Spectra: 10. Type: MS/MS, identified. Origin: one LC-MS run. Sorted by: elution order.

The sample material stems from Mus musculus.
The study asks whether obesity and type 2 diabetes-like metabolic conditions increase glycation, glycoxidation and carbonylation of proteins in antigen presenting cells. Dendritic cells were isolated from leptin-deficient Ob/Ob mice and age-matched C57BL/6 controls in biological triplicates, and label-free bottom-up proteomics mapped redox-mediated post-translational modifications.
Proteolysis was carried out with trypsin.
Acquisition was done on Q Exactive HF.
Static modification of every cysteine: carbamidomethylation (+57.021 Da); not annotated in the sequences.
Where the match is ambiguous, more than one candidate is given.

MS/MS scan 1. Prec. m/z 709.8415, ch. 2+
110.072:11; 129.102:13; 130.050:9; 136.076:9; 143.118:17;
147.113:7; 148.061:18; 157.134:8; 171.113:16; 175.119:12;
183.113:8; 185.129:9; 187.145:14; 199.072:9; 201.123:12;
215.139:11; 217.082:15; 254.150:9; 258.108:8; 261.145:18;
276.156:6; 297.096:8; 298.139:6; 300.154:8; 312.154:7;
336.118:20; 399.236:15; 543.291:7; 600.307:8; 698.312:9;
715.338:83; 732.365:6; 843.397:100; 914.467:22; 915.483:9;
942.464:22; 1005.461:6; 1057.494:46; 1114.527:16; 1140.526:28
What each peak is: y1 (148.06) | y2 (261.15) | b3 (399.24) | b5 (543.29) | b6 (600.31) | b7 (715.34) | b8 (843.40) | b9 (942.46) | b10 (1057.49) | y1-H2O (130.05) | b7-NH3 (698.31) | b11-H2O (1140.53) | a9 (914.47) | internal TL-CO (187.15) | internal DT-H2O (199.07) | internal TL (215.14) | internal DT (217.08) | internal IEG (300.15)
Suggested sequence: RIEGSGDQVDTLE
Assignment confidence: very high
Intensity explained: 66%
Bonds covered: 9 of 12
Precursor neutral mass: 1417.668 Da
Cleavage: one end was not made by the enzyme
Order taken from the database: R1-E3, G4-S5

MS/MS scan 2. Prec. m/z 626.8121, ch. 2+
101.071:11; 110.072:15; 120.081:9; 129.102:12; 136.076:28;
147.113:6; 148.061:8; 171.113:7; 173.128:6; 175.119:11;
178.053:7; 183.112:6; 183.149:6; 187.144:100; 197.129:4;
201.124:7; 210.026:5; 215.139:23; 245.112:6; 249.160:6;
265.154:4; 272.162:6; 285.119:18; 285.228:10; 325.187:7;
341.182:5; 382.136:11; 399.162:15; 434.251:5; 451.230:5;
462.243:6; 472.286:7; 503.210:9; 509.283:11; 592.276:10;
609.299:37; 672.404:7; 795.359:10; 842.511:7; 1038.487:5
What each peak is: y1 (148.06) | y2 (285.12) | y3 (399.16) | y5 (609.30) | y7 (795.36) | y10 (1038.49) | b2 (215.14) | b3 (272.16) | y3-NH3 (382.14) | y5-NH3 (592.28) | b2-H2O (197.13) | b4-H2O (341.18) | a2 (187.14) | internal LG (171.11) | internal PIN (325.19) | internal PINH (462.24) | Imm-H (110.07)
Suggested sequence: TLGSVGEPINHE
Assignment confidence: very high
Intensity explained: 60%
Bonds covered: 7 of 11
Taxon: Mus musculus
Precursor neutral mass: 1251.610 Da
Cleavage: one end was not made by the enzyme
Order taken from the database: T1-L2, S4-V5, G6-E7, P8-I9

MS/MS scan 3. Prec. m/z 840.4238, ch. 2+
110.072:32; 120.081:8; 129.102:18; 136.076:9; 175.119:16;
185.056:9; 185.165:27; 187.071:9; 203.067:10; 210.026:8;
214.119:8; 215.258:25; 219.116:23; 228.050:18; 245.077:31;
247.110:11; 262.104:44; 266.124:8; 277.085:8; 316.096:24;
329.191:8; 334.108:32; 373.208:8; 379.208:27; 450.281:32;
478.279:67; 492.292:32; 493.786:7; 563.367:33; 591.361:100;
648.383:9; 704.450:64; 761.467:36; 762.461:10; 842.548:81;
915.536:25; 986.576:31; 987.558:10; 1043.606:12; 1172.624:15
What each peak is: y2 (262.10) | b5 (478.28) | b6 (591.36) | b7 (704.45) | b8 (761.47) | b10 (915.54) | b11 (986.58) | b11^2 (493.79) | b12 (1043.61) | b13 (1172.62) | y2-NH3 (245.08) | a2 (185.17) | a5 (450.28) | a6 (563.37) | internal GE (187.07) | internal VN (214.12) | internal M[+15.9949]V-CO (219.12) | internal M[+15.9949]V (247.11) | internal GAH (266.12) | internal EM[+15.9949] (277.09) | internal GEM[+15.9949]-H2O (316.10) | internal GEM[+15.9949] (334.11) | internal LGAH (379.21) | Imm-H (110.07)
Suggested sequence: VLGAHILGPGAGEM[+15.9949]VNE
Assignment confidence: very high
Intensity explained: 72%
Bonds covered: 9 of 16
Taxon: Mus musculus
Precursor neutral mass: 1678.833 Da
Cleavage: one end was not made by the enzyme
Order taken from the database: V1-H5, P9-G10, M14-V15, N16-E17

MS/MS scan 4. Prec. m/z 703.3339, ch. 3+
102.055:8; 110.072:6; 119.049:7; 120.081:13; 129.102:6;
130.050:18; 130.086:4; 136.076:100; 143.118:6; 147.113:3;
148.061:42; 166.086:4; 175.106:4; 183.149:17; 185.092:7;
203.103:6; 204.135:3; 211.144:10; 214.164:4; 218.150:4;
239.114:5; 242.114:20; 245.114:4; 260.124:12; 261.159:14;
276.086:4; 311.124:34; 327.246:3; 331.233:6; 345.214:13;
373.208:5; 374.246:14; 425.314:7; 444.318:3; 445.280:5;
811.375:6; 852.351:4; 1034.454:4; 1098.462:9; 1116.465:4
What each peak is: y1 (148.06) | y2 (311.12) | b2 (203.10) | b3 (260.12) | b4 (373.21) | y1-H2O (130.05) | b2-H2O (185.09) | b3-H2O (242.11) | a2 (175.11) | a4 (345.21) | internal PI-CO (183.15) | internal PI (211.14) | internal TH (239.11) | Imm-E (102.06) | Imm-H (110.07) | Imm-Y (136.08)
Suggested sequence: TTGIVM[+15.9949]DSGDGVTHTVPIYE
Assignment confidence: high
Intensity explained: 68%
Bonds covered: 5 of 19
Precursor neutral mass: 2106.980 Da
Cleavage: one end was not made by the enzyme
Order taken from the database: V5-I18

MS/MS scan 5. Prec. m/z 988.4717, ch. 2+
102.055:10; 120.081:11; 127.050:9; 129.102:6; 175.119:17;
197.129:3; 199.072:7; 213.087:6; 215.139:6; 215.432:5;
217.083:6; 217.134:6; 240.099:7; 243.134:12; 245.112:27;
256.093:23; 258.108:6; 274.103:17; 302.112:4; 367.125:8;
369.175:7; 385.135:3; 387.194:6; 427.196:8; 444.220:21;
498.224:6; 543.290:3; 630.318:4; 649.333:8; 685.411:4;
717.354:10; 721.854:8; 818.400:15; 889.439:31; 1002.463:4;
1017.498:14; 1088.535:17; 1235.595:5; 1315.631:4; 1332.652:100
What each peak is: y1 (175.12) | y4 (444.22) | y5 (543.29) | y6 (630.32) | y7 (717.35) | y8 (818.40) | y9 (889.44) | y10 (1017.50) | y11 (1088.54) | y12 (1235.60) | y13 (1332.65) | b3 (274.10) | y4-NH3 (427.20) | y13-NH3 (1315.63) | y14-H2O^2 (721.85) | b2-H2O (127.05) | b3-H2O (256.09) | b4-H2O (369.18) | b5-H2O (498.22) | internal SE-H2O (199.07) | internal PD (213.09) | internal EL-CO (215.14) | internal SE (217.08) | internal EQ-H2O (240.10) | internal EL (243.13) | internal EQ (258.11) | Imm-E (102.06) | Imm-F (120.08)
Suggested sequence: GSELEQPFAQATSSVGPDR
Assignment confidence: very high
Intensity explained: 82%
Bonds covered: 12 of 18
Precursor neutral mass: 1974.929 Da
Cleavage: one end was not made by the enzyme
Order taken from the database: G1-E3, L4-Q6, G16-D18

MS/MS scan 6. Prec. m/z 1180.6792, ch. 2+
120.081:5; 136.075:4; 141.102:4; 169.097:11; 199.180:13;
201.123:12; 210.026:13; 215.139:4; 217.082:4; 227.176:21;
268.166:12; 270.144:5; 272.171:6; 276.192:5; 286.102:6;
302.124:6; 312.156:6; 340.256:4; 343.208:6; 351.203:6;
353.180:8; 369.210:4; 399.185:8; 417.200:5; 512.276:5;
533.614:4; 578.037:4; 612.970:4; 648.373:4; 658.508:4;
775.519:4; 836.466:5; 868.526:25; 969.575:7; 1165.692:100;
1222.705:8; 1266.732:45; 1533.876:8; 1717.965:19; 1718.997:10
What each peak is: y2 (272.17) | y3 (343.21) | y8 (868.53) | y9 (969.58) | y11 (1165.69) | y12 (1266.73) | y15 (1533.88) | y17 (1717.97) | b2 (227.18) | b3 (340.26) | a2 (199.18) | internal PA-CO (141.10) | internal PA (169.10) | internal LS (201.12) | internal TL (215.14) | internal SE (217.08) | internal PAV (268.17) | internal PSPA (353.18) | internal PAVT (369.21) | internal LSSE (417.20)
Suggested sequence: LILSSEPSPAVTPVTPTTLIAPR
Assignment confidence: high
Intensity explained: 74%
Bonds covered: 10 of 22
Taxon: Mus musculus
Precursor neutral mass: 2359.344 Da
Cleavage: one end was not made by the enzyme
Order taken from the database: S4-E6, P7-S8, P9-V11, P13-V14, P16-I20, P22-R23

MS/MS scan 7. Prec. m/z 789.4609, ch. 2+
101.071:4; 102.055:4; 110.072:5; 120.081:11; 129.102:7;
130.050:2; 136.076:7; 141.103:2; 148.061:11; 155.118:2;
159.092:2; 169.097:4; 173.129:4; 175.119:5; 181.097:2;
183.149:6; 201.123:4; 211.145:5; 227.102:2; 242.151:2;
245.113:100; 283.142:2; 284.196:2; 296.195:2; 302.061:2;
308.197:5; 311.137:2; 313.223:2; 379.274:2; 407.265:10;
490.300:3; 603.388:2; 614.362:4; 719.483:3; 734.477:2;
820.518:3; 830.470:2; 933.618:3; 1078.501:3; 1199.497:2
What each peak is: y1 (148.06) | y2 (245.11) | b3 (313.22) | b7 (719.48) | b9 (933.62) | y1-H2O (130.05) | y2-H2O (227.10) | b3-NH3 (296.20) | b5-NH3 (490.30) | b6-NH3 (603.39) | internal AP-CO (141.10) | internal AP (169.10) | internal VT-CO (173.13) | internal PL-CO (183.15) | internal VT (201.12) | internal PL (211.15) | internal PPL (308.20) | internal PPLV (407.27) | Imm-E (102.06)
Suggested sequence: KLAPPLVTLLSAEPE
Assignment confidence: high
Intensity explained: 71%
Bonds covered: 5 of 14
Taxon: Mus musculus
Precursor neutral mass: 1576.907 Da
Cleavage: one end was not made by the enzyme
Order taken from the database: K1-A3, P4-V7, T8-L9, L10-E13

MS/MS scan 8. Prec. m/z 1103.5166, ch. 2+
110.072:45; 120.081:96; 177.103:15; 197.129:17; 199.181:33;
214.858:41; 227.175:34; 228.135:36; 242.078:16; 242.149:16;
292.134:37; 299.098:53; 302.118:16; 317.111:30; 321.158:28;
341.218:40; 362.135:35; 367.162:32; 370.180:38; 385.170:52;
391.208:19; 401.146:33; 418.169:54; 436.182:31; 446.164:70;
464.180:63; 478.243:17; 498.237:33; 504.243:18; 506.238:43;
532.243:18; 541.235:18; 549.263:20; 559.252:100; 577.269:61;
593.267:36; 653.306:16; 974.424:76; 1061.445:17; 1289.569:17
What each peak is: y9 (974.42) | y12 (1289.57) | b4 (317.11) | b5 (464.18) | b6 (577.27) | b3-H2O (242.08) | b4-H2O (299.10) | b5-H2O (446.16) | b6-H2O (559.25) | a5 (436.18) | internal LI-CO (199.18) | internal LI (227.18) | internal IN (228.14) | internal LIN (341.22) | internal PGHV (391.21) | internal PGHVD (506.24) | internal PGHVDF (653.31) | Imm-H (110.07) | Imm-F (120.08)
Suggested sequence: DGSGFLINLIDSPGHVDFSSE
Assignment confidence: high
Intensity explained: 60%
Bonds covered: 5 of 20
Taxon: Mus musculus
Precursor neutral mass: 2205.019 Da
Cleavage: one end was not made by the enzyme
Order taken from the database: D1-G4, I7-L9, I10-S12, P13-E21

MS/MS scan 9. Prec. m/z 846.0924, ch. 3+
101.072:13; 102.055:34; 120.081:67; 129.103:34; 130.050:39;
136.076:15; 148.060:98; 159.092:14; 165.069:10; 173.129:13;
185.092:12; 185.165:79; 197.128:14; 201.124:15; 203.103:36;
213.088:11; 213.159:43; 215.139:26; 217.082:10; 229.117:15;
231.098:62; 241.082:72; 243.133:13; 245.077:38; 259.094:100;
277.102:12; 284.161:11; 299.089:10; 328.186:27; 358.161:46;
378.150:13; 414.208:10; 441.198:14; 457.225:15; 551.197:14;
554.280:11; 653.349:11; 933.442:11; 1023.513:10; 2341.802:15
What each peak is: y1 (148.06) | y2 (277.10) | y3 (378.15) | y16^2 (933.44) | b2 (213.16) | b3 (328.19) | b4 (457.23) | b18^2 (1023.51) | y1-H2O (130.05) | y2-H2O (259.09) | b6-H2O (653.35) | a2 (185.17) | internal SL-CO (173.13) | internal LT-H2O (197.13) | internal SL (201.12) | internal TE-CO (203.10) | internal TE-H2O (213.09) | internal LT (215.14) | internal ES (217.08) | internal LD (229.12) | internal TE (231.10) | internal EL (243.13) | internal DE (245.08) | internal LDE (358.16) | Imm-Q (101.07) | Imm-E (102.06)
Suggested sequence: VLDELTLTKADLEM[+15.9949]QIESLTEE
Assignment confidence: high
Intensity explained: 72%
Bonds covered: 8 of 21
Taxon: Homo sapiens
Precursor neutral mass: 2535.255 Da
Cleavage: one end was not made by the enzyme
Order taken from the database: V1-L2, L5-T6, L7-S18

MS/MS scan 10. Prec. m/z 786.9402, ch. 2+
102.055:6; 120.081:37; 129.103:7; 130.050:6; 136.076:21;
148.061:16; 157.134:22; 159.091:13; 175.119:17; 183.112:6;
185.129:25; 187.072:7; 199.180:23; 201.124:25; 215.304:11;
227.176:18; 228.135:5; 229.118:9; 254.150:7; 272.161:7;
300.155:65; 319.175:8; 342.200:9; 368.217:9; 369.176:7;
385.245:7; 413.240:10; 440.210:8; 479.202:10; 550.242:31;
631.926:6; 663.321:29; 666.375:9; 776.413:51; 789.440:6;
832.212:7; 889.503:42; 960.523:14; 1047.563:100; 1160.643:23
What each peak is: y1 (175.12) | y3 (319.18) | y4 (479.20) | y5 (550.24) | y6 (663.32) | y7 (776.41) | y8 (889.50) | y9 (960.52) | y10 (1047.56) | y11 (1160.64) | b2 (185.13) | b3 (300.16) | b4 (413.24) | b7-H2O (666.38) | a2 (157.13) | a3 (272.16) | a4 (385.25) | internal LS-H2O (183.11) | internal LL-CO (199.18) | internal LS (201.12) | internal LL (227.18) | internal LD (229.12) | internal LDL (342.20)
Suggested sequence: ALDLLSALILACGSR
Assignment confidence: very high
Intensity explained: 76%
Bonds covered: 12 of 14
Taxon: Mus musculus
Precursor neutral mass: 1571.866 Da
Cleavage: one end was not made by the enzyme
Order taken from the database: A1-L2, G13-S14